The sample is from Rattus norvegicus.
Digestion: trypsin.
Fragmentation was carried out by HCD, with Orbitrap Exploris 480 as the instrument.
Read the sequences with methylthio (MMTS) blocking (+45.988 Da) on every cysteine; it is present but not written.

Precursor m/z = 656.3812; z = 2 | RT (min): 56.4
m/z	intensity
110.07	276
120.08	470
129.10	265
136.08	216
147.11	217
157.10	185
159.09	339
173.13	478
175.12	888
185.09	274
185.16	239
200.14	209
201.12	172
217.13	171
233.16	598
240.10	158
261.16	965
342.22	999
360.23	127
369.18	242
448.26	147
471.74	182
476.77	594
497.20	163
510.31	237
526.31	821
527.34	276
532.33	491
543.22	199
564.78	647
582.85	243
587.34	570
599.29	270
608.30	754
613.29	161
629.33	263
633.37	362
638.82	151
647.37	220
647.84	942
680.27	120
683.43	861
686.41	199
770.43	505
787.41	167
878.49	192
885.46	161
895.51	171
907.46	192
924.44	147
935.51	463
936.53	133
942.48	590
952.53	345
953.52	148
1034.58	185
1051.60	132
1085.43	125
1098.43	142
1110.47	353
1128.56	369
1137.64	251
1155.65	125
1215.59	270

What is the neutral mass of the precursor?
The calculation (m/z − 1.00728) × 2 returns 1310.748 Da.

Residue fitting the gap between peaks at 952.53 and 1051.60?
The separation is 99.07, consistent with valine (V) at residue mass 99.07.

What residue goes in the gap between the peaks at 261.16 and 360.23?
Peak-to-peak difference 99.07; matches valine (V), residue mass 99.07.

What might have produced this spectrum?
* FLVGPDGVPVRR, 99%

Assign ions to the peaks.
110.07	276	n/a
120.08	470	imm(F)
129.10	265	int VG-28
136.08	216	n/a
147.11	217	n/a
157.10	185	int VG
159.09	339	n/a
173.13	478	n/a
175.12	888	y1
185.09	274	n/a
185.16	239	n/a
200.14	209	n/a
201.12	172	n/a
217.13	171	n/a
233.16	598	a2
240.10	158	n/a
261.16	965	b2
342.22	999	y6^2+
360.23	127	b3
369.18	242	n/a
448.26	147	y8^2+
471.74	182	n/a
476.77	594	y9^2+
497.20	163	n/a
510.31	237	y4-17
526.31	821	y10^2+
527.34	276	y4
532.33	491	n/a
543.22	199	n/a
564.78	647	n/a
582.85	243	y11^2+
587.34	570	n/a
599.29	270	n/a
608.30	754	n/a
613.29	161	n/a
629.33	263	b6
633.37	362	n/a
638.82	151	n/a
647.37	220	precursor-18^2+
647.84	942	n/a
680.27	120	n/a
683.43	861	y6
686.41	199	n/a
770.43	505	n/a
787.41	167	n/a
878.49	192	y8-17
885.46	161	n/a
895.51	171	y8
907.46	192	n/a
924.44	147	n/a
935.51	463	y9-17
936.53	133	n/a
942.48	590	n/a
952.53	345	y9
953.52	148	n/a
1034.58	185	y10-17
1051.60	132	y10
1085.43	125	n/a
1098.43	142	n/a
1110.47	353	n/a
1128.56	369	n/a
1137.64	251	b11
1155.65	125	n/a
1215.59	270	n/a